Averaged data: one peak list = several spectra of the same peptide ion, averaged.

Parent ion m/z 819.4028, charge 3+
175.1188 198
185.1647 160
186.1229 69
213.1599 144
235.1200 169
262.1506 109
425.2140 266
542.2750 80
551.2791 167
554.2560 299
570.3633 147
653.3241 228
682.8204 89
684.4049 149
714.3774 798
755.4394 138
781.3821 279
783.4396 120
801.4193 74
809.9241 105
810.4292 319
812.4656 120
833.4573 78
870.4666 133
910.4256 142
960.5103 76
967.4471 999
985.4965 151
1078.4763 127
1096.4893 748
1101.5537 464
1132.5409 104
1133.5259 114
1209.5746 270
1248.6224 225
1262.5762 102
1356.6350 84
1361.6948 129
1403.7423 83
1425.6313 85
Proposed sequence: KATIVNAGS(prop)SDFLEGEQVEYSR (prob. 0.99)
Protein match: DNA-directed RNA polymerase subunit beta' (rpoC, P0A8T7)
Residues: 1263-1284
Ion assignments:
y1	175.1188
y2	262.1506
y3	425.2140
y4	554.2560
y5	653.3241
y6	781.3821
y7	910.4256
y8	967.4471
y9	1096.4893
y10	1209.5746
y11	1356.6350
b8	755.4394
b21-H2O^2	1132.5409
int(IV-CO)	185.1647
int(IV)	213.1599

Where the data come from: The sample under study is from Escherichia coli. Fragmentation = HCD.